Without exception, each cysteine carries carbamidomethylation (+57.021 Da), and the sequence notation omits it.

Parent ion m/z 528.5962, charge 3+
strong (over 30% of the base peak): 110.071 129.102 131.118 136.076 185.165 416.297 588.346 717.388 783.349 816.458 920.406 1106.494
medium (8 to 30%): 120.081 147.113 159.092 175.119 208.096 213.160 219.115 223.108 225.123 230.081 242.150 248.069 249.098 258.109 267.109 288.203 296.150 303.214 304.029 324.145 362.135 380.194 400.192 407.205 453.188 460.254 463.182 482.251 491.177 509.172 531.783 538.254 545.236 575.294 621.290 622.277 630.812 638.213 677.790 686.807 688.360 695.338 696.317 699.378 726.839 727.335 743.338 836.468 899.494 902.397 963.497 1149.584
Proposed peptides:
1. IQESYM(ox)VEGDLRK (99%)
Modified residues: oxidation on M6
Elemental formula: C67H110N18O24S
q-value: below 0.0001
Source protein: Small ribosomal subunit protein uS13 (rpsM, A0AAI8MLR9)
Location: 60-72
Residues whose order the peaks leave open: I1-Q2, E3-Y5, G9-D10
Explained peaks: 129.102 y1-H2O, 136.076 imm. Y, 147.113 y1, 225.123 b2-NH3, 242.150 b2, 303.214 y2, 416.297 y3, 482.251 y8++, 588.346 y5, 621.290 b5, 699.378 y6-H2O, 717.388 y6, 726.839 y12-H2O++, 727.335 y12-NH3++, 816.458 y7, 899.494 y8-CH4SO, 963.497 y8, 1149.584 y10-CH4SO
Probably mixed in: VLEHWHSGTMTMR, charge 3, m/z 528.92; its peaks: 175.119 y1, 213.160 b2, 407.205 y3, 696.317 y6, 783.349 y7, 920.406 y8, 1106.494 y9

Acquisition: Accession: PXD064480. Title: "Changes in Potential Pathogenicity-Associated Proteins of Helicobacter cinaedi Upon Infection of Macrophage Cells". Sampled organism(s): Helicobacter cinaedi CCUG 18818 = ATCC BAA-847. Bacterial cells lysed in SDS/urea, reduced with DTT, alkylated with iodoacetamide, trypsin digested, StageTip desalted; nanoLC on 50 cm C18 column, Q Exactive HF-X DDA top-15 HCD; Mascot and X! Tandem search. The sample: strain: ATCC BAA-847. Cleavage enzyme: trypsin.